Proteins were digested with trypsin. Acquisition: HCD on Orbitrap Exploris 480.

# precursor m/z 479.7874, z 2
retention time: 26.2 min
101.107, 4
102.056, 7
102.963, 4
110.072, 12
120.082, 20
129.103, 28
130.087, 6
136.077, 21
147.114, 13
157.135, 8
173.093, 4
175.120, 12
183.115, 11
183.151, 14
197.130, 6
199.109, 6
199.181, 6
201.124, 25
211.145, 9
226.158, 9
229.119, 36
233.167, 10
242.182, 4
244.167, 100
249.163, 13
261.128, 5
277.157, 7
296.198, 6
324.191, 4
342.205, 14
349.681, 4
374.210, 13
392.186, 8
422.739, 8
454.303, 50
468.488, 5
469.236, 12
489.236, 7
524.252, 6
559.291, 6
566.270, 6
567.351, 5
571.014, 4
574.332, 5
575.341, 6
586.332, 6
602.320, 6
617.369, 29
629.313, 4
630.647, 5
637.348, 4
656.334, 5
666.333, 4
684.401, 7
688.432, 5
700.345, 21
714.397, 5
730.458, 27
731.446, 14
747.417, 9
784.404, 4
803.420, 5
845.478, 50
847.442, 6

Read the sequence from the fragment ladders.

The precursor ion at m/z 479.7874 carries charge 2+, so its neutral mass is 957.560 Da.

y series | from C-terminus | start H2O + H+ (19.018):
y1 147.114: +128.096 = K
y2 244.167: +97.053 = P
y4 454.303: +210.136 = a gap that could be L/I + P
y5 617.369: +163.066 = Y
y6 730.458: +113.089 = L/I
y7 845.478: +115.020 = D
Going from the last y ion to the whole peptide (MH+): 113.09 = L/I

b fragments, read from the N-terminus, starting with one proton (1.007):
b2 229.119: +228.112 = a gap that could be D + L/I, or E + V, or M + P
b3 342.205: +113.086 = L/I
b5 602.320: +260.115 = a gap that could be L/I + M(+15.99), or P + Y
End of the b ladder to MH+ - H2O: 338.24 = an unassigned stretch

The complement of y 454.303 lies 97.05 from b 602.320: P
The complement of y 244.167 lies 113.09 from b 602.320: L/I

Matched to LDLYPIPK, 957.554 Da calc. Note that the steps do not separate L from I.

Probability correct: 99%
Identified fragments:
immonium K: 101.11
y1-H2O: 129.10
y1-NH3: 130.09
immonium Y: 136.08
y1: 147.11
int PI-CO: 183.15
a2: 201.12
int PI: 211.15
y2-H2O: 226.16
b2: 229.12
y2: 244.17
int LY-CO: 249.16
int LY: 277.16
b3-H2O: 324.19
b3: 342.21
int LYP: 374.21
int DLY: 392.19
y4: 454.30
int DLYP: 489.24
b5: 602.32
y5: 617.37
y6: 730.46
y7: 845.48